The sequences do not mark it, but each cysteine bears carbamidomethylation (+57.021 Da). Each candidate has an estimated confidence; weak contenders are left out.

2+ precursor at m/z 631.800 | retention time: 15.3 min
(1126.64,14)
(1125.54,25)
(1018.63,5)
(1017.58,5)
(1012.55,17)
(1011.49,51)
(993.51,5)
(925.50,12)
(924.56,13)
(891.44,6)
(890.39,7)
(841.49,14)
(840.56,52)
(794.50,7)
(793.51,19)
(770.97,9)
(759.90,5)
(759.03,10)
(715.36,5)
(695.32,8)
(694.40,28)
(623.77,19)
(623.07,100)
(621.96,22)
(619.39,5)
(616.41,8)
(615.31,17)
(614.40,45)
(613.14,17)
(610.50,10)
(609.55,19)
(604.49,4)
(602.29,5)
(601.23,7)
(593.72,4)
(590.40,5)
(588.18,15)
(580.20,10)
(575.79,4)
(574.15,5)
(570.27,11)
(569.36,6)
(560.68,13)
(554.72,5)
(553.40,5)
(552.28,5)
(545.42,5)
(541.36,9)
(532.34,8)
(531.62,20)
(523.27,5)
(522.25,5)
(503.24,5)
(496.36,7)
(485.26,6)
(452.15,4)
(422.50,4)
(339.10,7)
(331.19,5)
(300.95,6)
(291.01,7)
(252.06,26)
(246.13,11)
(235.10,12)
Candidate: HNSMVATFEAR (confidence 0.99)
Modifications: none | Explained intensity: 44% | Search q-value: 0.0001 | Source protein: Uncharacterized protein (Tb05.30F7.360, Q57VF7) | Protein positions: 123-133 | Protein's organism: Trypanosoma brucei | Measured neutral mass: 1261.585 Da
Interpreted peaks: y2 (246.13), y4 (522.25), y6 (694.40), y7 (793.51), y8 (924.56), y9 (1011.49), y10 (1125.54), b2 (252.06), b3 (339.10), b5 (569.36), b9 (1017.58), y9-H2O (993.51), b2-NH3 (235.10), b4-H2O (452.15), b5-NH3 (552.28), precursor-H2O^2 (623.07), y6 iso1 (695.32), y7 iso1 (794.50), y9 iso1 (1012.55), y10 iso1 (1126.64)

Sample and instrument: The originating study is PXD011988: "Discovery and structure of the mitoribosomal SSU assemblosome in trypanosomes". Sample organism: Trypanosoma brucei brucei TREU927. The sample: strain: TREU927; material: affinity-purified mitoribosomal small subunit assembly intermediate. Cleavage enzyme: trypsin. What were the spectra measured on? LTQ Orbitrap Elite. Fragment masses are of low resolution, good to about 0.5 m/z.